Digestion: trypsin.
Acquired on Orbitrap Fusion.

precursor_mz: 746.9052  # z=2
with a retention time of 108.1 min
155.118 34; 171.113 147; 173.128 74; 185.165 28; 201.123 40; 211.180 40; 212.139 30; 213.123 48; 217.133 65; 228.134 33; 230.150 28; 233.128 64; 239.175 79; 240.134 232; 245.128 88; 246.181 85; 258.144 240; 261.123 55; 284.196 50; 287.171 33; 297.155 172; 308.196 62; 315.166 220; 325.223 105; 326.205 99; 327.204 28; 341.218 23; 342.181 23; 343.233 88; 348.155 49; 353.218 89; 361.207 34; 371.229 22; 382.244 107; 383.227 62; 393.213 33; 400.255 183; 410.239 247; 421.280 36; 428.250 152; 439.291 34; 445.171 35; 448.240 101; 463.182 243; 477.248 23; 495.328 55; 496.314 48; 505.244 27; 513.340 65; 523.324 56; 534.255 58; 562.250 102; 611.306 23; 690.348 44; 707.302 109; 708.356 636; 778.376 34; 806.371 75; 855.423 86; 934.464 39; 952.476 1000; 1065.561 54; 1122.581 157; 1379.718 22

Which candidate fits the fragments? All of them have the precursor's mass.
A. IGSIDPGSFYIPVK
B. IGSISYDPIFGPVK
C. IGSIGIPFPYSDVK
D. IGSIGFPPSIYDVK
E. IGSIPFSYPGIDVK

C, peptide IGSIGIPFPYSDVK. b and y ion matches: 7 for A, 8 for B, 14 for C, 9 for D and 7 for E.

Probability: 0.99
Marked peaks:
mz,ion
171.11,b2
173.13,internal-SI-CO
201.12,internal-SI
217.13,internal-PF-CO
230.15,a3
233.13,internal-PY-CO
240.13,b3-H2O
245.13,internal-PF
246.18,y2
258.14,b3
261.12,internal-PY
284.20,internal-IGI
315.17,internal-GSIG
342.18,internal-PFP
343.23,a4
348.16,internal-PYS
353.22,b4-H2O
361.21,y3
371.23,b4
400.26,a5
410.24,b5-H2O
428.25,b5
448.24,y4
463.18,internal-PYSD
505.24,internal-PFPY
523.32,b6-H2O
562.25,internal-PYSDV
611.31,y5
690.35,y6-H2O
707.30,internal-PFPYSD
708.36,y6
855.42,y7
934.46,y8-H2O
952.48,y8
1065.56,y9
1122.58,y10
1379.72,y13